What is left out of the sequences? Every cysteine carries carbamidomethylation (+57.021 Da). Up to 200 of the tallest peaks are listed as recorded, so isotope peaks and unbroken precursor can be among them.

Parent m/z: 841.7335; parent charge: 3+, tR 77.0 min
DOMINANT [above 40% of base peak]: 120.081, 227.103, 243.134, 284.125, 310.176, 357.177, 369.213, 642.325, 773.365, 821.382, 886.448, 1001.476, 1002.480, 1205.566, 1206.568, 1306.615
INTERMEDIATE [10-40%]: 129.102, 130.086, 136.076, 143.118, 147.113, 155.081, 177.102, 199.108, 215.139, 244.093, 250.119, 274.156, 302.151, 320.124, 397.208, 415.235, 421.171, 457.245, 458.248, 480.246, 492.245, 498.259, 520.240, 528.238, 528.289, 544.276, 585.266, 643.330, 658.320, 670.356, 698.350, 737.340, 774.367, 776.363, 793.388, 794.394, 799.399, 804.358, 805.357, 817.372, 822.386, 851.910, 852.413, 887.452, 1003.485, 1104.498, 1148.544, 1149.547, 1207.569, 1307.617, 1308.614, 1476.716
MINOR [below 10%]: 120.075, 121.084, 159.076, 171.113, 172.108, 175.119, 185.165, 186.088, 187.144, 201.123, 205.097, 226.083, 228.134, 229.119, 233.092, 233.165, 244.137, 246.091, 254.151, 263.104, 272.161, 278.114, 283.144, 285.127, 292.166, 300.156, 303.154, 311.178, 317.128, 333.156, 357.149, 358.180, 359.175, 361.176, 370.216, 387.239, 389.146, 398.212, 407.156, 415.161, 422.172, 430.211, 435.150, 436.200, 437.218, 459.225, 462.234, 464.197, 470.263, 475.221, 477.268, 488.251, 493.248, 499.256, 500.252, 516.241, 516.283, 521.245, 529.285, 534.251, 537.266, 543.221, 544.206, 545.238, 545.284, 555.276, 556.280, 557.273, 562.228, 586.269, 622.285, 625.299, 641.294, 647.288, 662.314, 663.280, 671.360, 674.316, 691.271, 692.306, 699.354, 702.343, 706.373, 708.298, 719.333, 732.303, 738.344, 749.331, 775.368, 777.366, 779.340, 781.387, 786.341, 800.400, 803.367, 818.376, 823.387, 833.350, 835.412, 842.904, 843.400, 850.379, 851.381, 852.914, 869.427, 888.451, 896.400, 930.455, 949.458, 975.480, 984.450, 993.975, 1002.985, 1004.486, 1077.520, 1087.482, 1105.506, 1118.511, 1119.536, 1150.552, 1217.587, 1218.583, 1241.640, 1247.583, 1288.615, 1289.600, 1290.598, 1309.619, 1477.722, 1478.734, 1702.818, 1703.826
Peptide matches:
1) IENYPGFPEGITGFDLMNAFYK	firm, 99%
Elemental formula: C119H167N25O34S
Calculated mass: 2522.1828 Da
Precursor error: -1.6 ppm
Intensity explained: 76%
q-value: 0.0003
Species: Dehalobacter restrictus
Measured neutral mass: 2522.179 Da
Fragment annotation: y1 +K = 147.113, y2 +Y = 310.176, y3 +F = 457.245, y5 +NA = 642.325, y6 +M = 773.365, y7 +L = 886.448, y8 +D = 1001.476, y9 +F = 1148.544, y10 +G = 1205.566, y11 +T = 1306.615, y13 +GI = 1476.716, y15 +PE = 1702.818, y15^2 = 851.910, b2 +IE = 243.134, b3 +N = 357.177, b4 +Y = 520.240, b6 +PG = 674.316, b7 +F = 821.382, b10 +PEG = 1104.498, b11 +I = 1217.587, y1-H2O = 129.102, y1-NH3 = 130.086, y2-H2O = 292.166, y5-NH3 = 625.299, y7-NH3 = 869.427, y8-NH3 = 984.450, y11-H2O = 1288.615, y15-NH3^2 = 843.400, y18-NH3^2 = 993.975, b7-H2O = 803.367, b7-NH3 = 804.358, b10-NH3 = 1087.482, a2 = 215.139, a4 = 492.245, a7 = 793.388, int(GI-CO) = 143.118, int(PG) = 155.081, int(TG) = 159.076, int(GI) = 171.113, int(GF-CO) = 177.102, int(NA) = 186.088, int(PE-CO) = 199.108, int(DL-CO) = 201.123, int(GF) = 205.097, int(EN-H2O) = 226.083, int(PE) = 227.103, int(DL) = 229.119, int(EN) = 244.093, int(MN) = 246.091, int(NY-CO) = 250.119, int(GIT-H2O) = 254.151, int(FD) = 263.104, int(GIT) = 272.161, int(NY) = 278.114, int(PEG) = 284.125, int(EGI) = 300.156, int(PGF) = 302.151, int(MNA) = 317.128, int(GFD) = 320.124, int(NAF) = 333.156, int(LMN) = 359.175, int(ENY-H2O) = 389.146, int(PEGI) = 397.208, int(ENY) = 407.156, int(TGFD) = 421.171, int(LMNA) = 430.211, int(MNAF) = 464.197, int(PEGIT) = 498.259, int(PEGITG) = 555.276, int(PGFPEG) = 585.266, imm. F = 120.081, imm. Y = 136.076, imm. F+i = 121.084, b2+i = 244.137, int(PEG)+i = 285.127, int(PGF)+i = 303.154, y2+i = 311.178, b3+i = 358.180, int(PEGI)+i = 398.212, int(TGFD)+i = 422.172, y3+i = 458.248, a4+i = 493.248, b4+i = 521.245, int(PEGITG)+i = 556.280, int(PGFPEG)+i = 586.269, y5+i = 643.330, y6+i = 774.367, y6+2i = 775.368, a7+i = 794.394, b7-NH3+i = 805.357, b7+i = 822.386, b7+2i = 823.387, y15^2+i = 852.413, y15^2+2i = 852.914, y7+i = 887.452, y7+2i = 888.451, y8+i = 1002.480, y8+2i = 1003.485, y8+3i = 1004.486, b10+i = 1105.506, y9+i = 1149.547, y9+2i = 1150.552, y10+i = 1206.568, y10+2i = 1207.569, b11+i = 1218.583, y11+i = 1307.617, y11+2i = 1308.614, y11+3i = 1309.619, y13+i = 1477.722, y13+2i = 1478.734, y15+i = 1703.826

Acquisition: Source species: Dehalobacter restrictus. Sonication lysis, ultracentrifugation into soluble and membrane fractions, RapiGest, reduction/alkylation, Trypsin/LysC digestion, C18 stage tip; nanoLC C18 150 min gradient on Orbitrap Exploris 480, DDA top10 HCD. Digestion was done with trypsin. Instrument: Orbitrap Exploris 480, HCD.